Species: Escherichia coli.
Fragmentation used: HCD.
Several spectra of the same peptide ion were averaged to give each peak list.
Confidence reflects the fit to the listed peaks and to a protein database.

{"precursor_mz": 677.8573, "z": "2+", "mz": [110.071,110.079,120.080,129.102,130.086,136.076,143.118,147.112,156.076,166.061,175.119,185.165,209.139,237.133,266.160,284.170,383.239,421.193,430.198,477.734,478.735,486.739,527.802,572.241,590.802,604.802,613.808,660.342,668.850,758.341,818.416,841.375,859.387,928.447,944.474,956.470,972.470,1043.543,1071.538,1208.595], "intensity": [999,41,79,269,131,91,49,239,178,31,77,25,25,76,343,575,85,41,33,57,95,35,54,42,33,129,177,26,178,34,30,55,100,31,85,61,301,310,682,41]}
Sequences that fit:
* ANDRDSVTLVHK (prob. 99%)
Theoretical neutral mass: 1353.7001 Da; Share of listed intensity explained: 83%; Protein's organism: Escherichia coli; Order not shown by the fragments: A1-D3, R4-D5, S6-V7
What each peak is:
m/z 110.071: imm. H
m/z 129.102: y1-H2O+
m/z 130.086: y1-NH3+
m/z 147.112: y1+
m/z 209.139: int(VH-CO)
m/z 237.133: int(VH)
m/z 266.160: y2-H2O+
m/z 284.170: y2+
m/z 383.239: y3+
m/z 421.193: b8-H2O++
m/z 430.198: b8++
m/z 477.734: b9-H2O++
m/z 486.739: b9++
m/z 527.802: y9++
m/z 572.241: b5+
m/z 604.802: b11++
m/z 668.850: p-H2O++
m/z 758.341: b7+
m/z 841.375: b8-H2O+
m/z 859.387: b8+
m/z 944.474: a9+
m/z 972.470: b9+
m/z 1043.543: a10+
m/z 1071.538: b10+
m/z 1208.595: b11+